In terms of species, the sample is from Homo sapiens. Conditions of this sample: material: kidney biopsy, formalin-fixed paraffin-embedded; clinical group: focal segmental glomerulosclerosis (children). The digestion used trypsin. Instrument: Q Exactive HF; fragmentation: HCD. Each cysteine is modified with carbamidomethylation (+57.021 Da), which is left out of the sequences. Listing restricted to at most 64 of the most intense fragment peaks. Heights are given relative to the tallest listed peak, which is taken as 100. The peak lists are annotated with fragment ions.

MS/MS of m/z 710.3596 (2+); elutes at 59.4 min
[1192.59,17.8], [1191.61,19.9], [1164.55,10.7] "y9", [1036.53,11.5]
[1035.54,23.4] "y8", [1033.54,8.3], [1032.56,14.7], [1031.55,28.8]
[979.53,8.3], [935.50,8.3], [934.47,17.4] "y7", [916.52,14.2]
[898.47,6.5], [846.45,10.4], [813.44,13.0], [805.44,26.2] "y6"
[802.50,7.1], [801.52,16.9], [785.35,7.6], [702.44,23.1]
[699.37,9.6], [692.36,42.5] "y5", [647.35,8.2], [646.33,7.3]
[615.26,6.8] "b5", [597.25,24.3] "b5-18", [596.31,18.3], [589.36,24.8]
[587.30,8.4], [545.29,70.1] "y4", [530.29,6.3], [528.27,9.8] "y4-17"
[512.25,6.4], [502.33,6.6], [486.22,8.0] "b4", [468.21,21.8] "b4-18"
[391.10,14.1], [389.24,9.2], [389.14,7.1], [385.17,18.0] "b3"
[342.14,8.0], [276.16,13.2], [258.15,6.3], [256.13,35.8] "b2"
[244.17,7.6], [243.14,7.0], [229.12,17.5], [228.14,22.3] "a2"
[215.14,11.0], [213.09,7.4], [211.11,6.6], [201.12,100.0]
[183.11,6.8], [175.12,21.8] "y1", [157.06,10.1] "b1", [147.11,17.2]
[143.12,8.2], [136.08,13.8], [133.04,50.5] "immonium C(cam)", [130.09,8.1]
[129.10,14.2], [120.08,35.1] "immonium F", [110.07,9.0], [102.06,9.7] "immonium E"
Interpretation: [+27.9949]-QVETELFPCLR (confidence 90%)
Modified residues: formylation on the N-terminus | Elemental formula: C62H98N16O20S | Mass error: +12.8 ppm | Intensity explained: 43% | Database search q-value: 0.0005 | Residues the ladder does not order: P8-L10